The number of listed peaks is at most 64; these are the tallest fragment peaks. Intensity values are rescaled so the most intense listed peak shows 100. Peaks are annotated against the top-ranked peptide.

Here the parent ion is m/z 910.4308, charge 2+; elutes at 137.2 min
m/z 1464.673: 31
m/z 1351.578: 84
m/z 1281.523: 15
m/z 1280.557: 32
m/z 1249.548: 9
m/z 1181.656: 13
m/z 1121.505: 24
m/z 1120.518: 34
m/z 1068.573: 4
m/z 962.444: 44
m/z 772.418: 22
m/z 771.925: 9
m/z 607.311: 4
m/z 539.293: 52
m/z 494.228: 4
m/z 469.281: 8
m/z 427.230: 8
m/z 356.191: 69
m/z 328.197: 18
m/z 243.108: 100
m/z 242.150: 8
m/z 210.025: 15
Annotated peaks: 494.228 y4; 607.311 y5; 962.444 y8; 1120.518 y10; 1280.557 y11; 1351.578 y12; 1464.673 y13; 243.108 b3; 356.191 b4; 469.281 b5; 328.197 a4; 242.150 internal-QI
Proposed sequence: GGQIIAC(cam)GTPEELAEM(ox)K
P(correct): 0.75
Could also be: GGQIIAC(cam)GTPEELSEMK (0.15)
The fragments do not clearly separate these candidates.
Observed mass: 1818.847 Da

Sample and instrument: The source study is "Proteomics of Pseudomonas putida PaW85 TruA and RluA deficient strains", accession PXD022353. Organism(s): Pseudomonas putida KT2440. The peptides result from digestion with trypsin. MS instrument: LTQ Orbitrap XL.